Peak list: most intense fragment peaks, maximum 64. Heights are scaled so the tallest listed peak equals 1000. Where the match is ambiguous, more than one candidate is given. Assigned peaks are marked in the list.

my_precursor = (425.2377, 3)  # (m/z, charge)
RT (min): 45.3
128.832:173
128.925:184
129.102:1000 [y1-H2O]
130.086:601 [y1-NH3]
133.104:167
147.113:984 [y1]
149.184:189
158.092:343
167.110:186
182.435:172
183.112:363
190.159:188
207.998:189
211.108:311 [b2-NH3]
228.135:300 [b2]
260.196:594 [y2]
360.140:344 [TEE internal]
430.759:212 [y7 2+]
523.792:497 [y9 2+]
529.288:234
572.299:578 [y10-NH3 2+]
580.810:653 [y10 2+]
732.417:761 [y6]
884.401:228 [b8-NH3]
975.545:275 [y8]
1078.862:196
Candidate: LNADKTEEILK [very strong, 99%]
Modifications: none
Chemical formula: C55H96N14O20
Theoretical neutral mass: 1272.6925 Da
Precursor error: -1.0 ppm
Share of listed intensity explained: 74%
Cleavages seen: 7 of 10
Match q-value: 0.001
Protein match: Gem-associated protein 5-like (LOC113507272, A0A7E5WYK4)
Residues: 1224-1234
Neutral mass: 1272.691 Da
Residues the ladder does not order: T6-I9

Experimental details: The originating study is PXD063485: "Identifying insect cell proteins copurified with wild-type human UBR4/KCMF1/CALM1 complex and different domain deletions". Species: Trichoplusia ni. Sample conditions: strain: High Five cells; material: purified recombinant human UBR4/KCMF1/CALM1 complex with copurified insect proteins; extract: HisTrap affinity and size-exclusion purification. Digestion enzyme: trypsin. How were the spectra acquired? On Orbitrap Exploris 480, using HCD.